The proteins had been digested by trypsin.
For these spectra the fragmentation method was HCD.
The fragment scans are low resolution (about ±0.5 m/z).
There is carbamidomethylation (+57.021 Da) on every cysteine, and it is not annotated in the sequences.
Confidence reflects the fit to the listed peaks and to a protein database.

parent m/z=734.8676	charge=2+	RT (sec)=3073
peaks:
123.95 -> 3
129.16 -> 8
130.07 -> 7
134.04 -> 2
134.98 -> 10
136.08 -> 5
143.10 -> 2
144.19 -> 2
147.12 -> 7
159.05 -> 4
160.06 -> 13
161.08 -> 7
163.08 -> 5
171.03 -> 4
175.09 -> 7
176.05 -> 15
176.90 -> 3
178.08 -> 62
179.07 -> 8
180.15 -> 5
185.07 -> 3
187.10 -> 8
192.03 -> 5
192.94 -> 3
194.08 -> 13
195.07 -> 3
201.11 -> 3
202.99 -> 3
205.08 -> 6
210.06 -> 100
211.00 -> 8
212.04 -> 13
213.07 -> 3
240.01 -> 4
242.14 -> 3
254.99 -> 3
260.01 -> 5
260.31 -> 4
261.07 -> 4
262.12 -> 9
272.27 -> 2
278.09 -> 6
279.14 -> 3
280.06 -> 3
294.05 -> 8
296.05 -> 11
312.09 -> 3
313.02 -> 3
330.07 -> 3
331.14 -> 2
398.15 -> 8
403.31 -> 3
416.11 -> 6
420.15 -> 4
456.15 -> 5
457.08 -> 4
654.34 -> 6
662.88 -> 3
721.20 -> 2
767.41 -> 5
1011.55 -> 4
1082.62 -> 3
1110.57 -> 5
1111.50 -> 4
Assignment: DASDQHIEDVVLK
ID confidence: highly likely
Alternatives: nothing close
Modified residues: none
Bonds covered: 7 of 12
Observed mass: 1467.721 Da
Residues whose order the peaks leave open: D1-A2, S3-H6, E8-D9
Identified fragments:
147.12 y1
260.31 y2
187.10 b2
654.34 b6
767.41 b7
1011.55 b9
1110.57 b10
129.16 y1-H2O
242.14 y2-H2O
159.05 a2
1111.50 b10 13C